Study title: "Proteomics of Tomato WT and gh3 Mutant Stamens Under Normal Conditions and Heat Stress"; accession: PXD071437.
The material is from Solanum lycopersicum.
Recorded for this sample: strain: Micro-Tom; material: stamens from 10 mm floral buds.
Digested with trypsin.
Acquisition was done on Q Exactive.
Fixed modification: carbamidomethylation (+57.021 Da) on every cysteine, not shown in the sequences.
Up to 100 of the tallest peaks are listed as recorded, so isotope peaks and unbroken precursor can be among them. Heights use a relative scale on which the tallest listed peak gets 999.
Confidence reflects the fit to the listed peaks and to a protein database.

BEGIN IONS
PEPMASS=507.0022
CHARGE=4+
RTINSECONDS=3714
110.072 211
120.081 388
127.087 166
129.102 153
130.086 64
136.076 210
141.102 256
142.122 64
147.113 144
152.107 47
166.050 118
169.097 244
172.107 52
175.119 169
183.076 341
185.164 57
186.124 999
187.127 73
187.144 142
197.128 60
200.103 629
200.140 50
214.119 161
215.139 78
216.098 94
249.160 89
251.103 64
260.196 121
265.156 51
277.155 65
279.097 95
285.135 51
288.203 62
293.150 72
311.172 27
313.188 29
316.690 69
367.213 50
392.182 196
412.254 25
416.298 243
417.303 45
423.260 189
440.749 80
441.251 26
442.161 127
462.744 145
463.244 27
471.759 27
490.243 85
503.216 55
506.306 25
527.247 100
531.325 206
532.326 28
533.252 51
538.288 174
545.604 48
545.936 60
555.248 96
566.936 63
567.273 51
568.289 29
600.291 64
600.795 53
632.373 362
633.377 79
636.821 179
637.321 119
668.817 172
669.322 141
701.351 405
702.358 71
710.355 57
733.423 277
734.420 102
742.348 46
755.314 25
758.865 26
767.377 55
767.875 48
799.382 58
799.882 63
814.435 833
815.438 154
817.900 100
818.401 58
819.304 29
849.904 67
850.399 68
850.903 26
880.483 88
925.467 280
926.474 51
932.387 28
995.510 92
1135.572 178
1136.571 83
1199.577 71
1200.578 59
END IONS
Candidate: NVLTNFHGM(+15.99)DFTTDKLR
Confidence: 0.99
PTMs: oxidation on M9
Cleavages seen: 14 of 16
Observed mass: 2023.980 Da
Annotated peaks: {"110.072": "imm(H)", "120.081": "imm(F)", "175.119": "y1", "186.124": "a2", "187.127": "a2 M+1", "200.140": "y3-NH3^2+", "214.119": "b2", "288.203": "y2", "316.690": "y5^2+", "367.213": "y6^2+", "416.298": "y3", "417.303": "y3 M+1", "440.749": "y7^2+", "441.251": "y7^2+ M+1", "531.325": "y4", "532.326": "y4 M+1", "533.252": "y13^3+", "566.936": "y14^3+", "567.273": "y14^3+ M+1", "568.289": "y10-CH4SO^2+", "600.291": "y10^2+", "600.795": "y10^2+ M+1", "632.373": "y5", "633.377": "y5 M+1", "636.821": "y11-CH4SO^2+", "637.321": "y11-CH4SO^2+ M+1", "668.817": "y11^2+", "669.322": "y11^2+ M+1", "710.355": "y12-CH4SO^2+", "733.423": "y6", "734.420": "y6 M+1", "742.348": "y12^2+", "767.377": "y13-CH4SO^2+", "767.875": "y13-CH4SO^2+ M+1", "799.382": "y13^2+", "799.882": "y13^2+ M+1", "817.900": "y14-CH4SO^2+", "818.401": "y14-CH4SO^2+ M+1", "849.904": "y14^2+", "850.399": "y14^2+ M+1", "850.903": "y14^2+ M+2", "880.483": "y7", "995.510": "y8", "1135.572": "y10-CH4SO", "1136.571": "y10-CH4SO M+1", "1199.577": "y10", "1200.578": "y10 M+1"}